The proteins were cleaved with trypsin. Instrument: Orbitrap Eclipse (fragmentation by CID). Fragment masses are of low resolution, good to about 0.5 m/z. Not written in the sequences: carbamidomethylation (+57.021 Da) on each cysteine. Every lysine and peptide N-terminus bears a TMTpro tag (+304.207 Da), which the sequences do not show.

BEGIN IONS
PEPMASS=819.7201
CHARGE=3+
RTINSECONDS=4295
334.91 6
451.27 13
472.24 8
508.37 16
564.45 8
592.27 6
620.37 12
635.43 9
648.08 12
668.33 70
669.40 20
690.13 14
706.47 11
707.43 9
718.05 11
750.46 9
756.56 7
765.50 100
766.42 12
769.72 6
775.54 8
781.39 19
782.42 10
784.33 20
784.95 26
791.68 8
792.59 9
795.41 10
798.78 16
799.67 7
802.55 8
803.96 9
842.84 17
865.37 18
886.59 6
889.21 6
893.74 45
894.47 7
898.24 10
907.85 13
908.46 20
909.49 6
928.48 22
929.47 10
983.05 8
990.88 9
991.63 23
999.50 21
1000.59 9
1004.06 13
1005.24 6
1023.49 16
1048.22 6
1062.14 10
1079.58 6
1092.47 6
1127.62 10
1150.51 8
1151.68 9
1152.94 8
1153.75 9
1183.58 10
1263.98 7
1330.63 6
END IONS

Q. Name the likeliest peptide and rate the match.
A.
1. DSQCIDCFQAFLPVHCR: 0.99

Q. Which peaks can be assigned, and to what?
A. y5++ 334.91 | y3 472.24 | y9++ 564.45 | b7++ 592.27 | b3 635.43 | y5 668.33 | y5 isotope 669.40 | y11++ 718.05 | b10-H2O++ 756.56 | b10++ 765.50 | y12++ 775.54 | y6 781.39 | y6 isotope 782.42 | b4 795.41 | b12-H2O++ 886.59 | b5 908.46 | b5 isotope 909.49 | y7 928.48 | y7 isotope 929.47 | y8 999.50 | y8 isotope 1000.59 | b6 1023.49 | b15++ 1062.14 | y9 1127.62 | b7 1183.58 | b8 1330.63

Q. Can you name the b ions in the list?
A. b3, b4, b5, b6, b7, b8, b10 and b15.

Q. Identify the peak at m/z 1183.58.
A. mz=1183.58; ion=b7; description=the first 7 residues (DSQCIDC), charge 1+

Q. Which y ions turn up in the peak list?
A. y3, y5, y6, y7, y8, y9, y11 and y12.